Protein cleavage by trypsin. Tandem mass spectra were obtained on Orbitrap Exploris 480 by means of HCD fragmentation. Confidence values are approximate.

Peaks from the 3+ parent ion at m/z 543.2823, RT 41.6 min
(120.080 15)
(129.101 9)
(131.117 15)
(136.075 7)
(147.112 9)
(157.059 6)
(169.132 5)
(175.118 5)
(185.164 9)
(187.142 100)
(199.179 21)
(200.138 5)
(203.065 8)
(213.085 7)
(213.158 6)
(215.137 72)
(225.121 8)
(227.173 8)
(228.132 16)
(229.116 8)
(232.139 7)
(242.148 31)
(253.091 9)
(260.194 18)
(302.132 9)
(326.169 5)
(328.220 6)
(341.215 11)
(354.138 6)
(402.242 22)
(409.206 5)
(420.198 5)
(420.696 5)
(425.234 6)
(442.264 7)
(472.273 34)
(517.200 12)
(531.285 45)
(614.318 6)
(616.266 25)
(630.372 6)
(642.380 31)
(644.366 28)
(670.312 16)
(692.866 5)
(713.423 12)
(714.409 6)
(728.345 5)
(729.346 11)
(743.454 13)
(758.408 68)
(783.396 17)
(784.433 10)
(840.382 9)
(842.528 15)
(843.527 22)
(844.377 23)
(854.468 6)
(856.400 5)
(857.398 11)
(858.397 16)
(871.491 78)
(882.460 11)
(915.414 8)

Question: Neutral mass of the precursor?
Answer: Take the m/z, subtract 1.00728, multiply what remains by 3, and you get 1626.825 Da.

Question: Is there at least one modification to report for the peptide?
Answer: No, none.

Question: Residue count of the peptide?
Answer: Residues: 15.

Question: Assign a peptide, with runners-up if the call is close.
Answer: DHTYVLDAAGLPDLK (secure, 99%)

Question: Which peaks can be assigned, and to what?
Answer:
y(4): 472.273
y(6): 642.380
internal AGL: 242.148
b(5): 616.266
b(7): 844.377
y(2): 260.194
b(4): 517.200
b(6): 729.346
y(1)-18: 129.101
y(1): 147.112
b(2): 253.091
b(8): 915.414
immonium Y: 136.075
b(3): 354.138
internal LPD: 326.169
Probably mixed in: TLLNIEGLGR (2+), giving y(1) 175.118, b(2) 215.137, y(2) 232.139, b(3) 328.220, y(4) 402.242, b(4) 442.264, y(5) 531.285, y(6) 644.366, y(7) 758.408, y(8) 871.491